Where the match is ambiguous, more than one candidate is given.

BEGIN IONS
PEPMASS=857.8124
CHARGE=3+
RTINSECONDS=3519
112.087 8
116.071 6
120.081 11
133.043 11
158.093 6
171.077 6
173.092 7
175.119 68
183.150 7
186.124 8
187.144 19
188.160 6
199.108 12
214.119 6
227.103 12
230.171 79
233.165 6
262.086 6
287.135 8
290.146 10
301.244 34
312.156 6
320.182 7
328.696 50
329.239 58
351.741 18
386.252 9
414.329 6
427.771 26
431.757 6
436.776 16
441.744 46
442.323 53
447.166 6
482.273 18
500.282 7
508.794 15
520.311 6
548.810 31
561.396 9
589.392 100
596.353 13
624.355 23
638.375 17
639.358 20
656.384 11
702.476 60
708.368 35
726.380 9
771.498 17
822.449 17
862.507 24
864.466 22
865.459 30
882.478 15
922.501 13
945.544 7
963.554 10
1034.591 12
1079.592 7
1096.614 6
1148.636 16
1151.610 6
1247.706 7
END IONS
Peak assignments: 175.119 [y1] | 290.146 [y2] | 656.384 [y5] | 328.696 [y5^2+] | 882.478 [y7] | 441.744 [y7^2+] | 1096.614 [y9] | 548.810 [y9^2+] | 329.239 [b1] | 442.323 [b2] | 589.392 [b3] | 702.476 [b4] | 862.507 [b5] | 963.554 [b6] | 1034.591 [b7] | 1148.636 [b8] | 1247.706 [b9] | 158.093 [y1-NH3] | 638.375 [y5-H2O] | 639.358 [y5-NH3] | 320.182 [y5-NH3^2+] | 864.466 [y7-H2O] | 865.459 [y7-NH3] | 1079.592 [y9-NH3] | 945.544 [b6-H2O] | 301.244 [a1] | 414.329 [a2] | 561.396 [a3] | 173.092 [int TA] | 186.124 [int NV-CO] | 199.108 [int PE-CO] | 214.119 [int NV] | 227.103 [int PE] | 262.086 [int C(cam)T] | 287.135 [int TAN] | 447.166 [int C(cam)TAN] | 482.273 [int PLRD] | 708.368 [int PEPLRD] | 112.087 [imm(R-NH3)] | 120.081 [imm(F)] | 133.043 [imm(C(cam))] | 230.171 [tag ion]
Best hit: (tmt)-VLFIC(cam)TANVIDTIPEPLRDR - firm, 99%
Modifications: a TMT 6/10/11-plex tag on the N-terminus and carbamidomethylation on C5
Elemental formula: C112[13C]4H192N29[15N]O33S
Monoisotopic mass: 2570.4093 Da
Error: +2.3 ppm
Bonds covered: 14 of 19
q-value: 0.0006
Protein's organism: Mus musculus
Order taken from the database: I10-D11, T12-I13, P14-E15, P16-R18

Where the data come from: In terms of species, the sample is from Mus musculus. Proteins were proteolysed with trypsin. Acquired on Q Exactive with HCD.